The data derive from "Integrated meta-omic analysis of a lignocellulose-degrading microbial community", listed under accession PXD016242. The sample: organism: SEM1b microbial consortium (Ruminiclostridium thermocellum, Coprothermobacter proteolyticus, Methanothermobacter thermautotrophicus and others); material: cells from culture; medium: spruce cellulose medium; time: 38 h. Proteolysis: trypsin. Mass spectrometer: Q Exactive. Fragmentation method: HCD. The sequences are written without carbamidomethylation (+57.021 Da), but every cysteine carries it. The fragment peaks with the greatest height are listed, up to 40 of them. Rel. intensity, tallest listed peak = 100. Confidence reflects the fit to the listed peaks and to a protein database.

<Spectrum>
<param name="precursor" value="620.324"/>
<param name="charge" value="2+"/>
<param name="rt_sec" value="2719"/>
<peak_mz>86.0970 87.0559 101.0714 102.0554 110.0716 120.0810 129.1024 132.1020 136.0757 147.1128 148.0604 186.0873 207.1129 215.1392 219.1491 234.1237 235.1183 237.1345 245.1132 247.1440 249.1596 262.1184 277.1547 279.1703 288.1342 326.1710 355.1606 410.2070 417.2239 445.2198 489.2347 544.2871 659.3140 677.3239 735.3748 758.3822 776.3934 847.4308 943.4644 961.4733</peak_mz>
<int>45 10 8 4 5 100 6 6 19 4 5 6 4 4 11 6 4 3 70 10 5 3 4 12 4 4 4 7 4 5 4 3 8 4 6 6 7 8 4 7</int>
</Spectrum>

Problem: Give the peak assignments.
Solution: y1 +L at 132.1020, y2 +F at 279.1703, b6 at 677.3239, b7 +V at 776.3934, b8 +A at 847.4308, b9 +N at 961.4733, b4-H2O at 445.2198, b5-H2O at 544.2871, b6-H2O at 659.3140, b7-H2O at 758.3822, b9-H2O at 943.4644, a1 at 102.0554, internal AN at 186.0873, internal NF-CO at 234.1237, internal PH at 235.1183, internal HV at 237.1345, internal NF at 262.1184, imm(L/I) at 86.0970, imm(N) at 87.0559, imm(H) at 110.0716, imm(F) at 120.0810

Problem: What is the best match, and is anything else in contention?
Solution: EPHVVDVANFL
Assignment confidence: very high, 99%

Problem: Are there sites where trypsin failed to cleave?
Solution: No site was missed.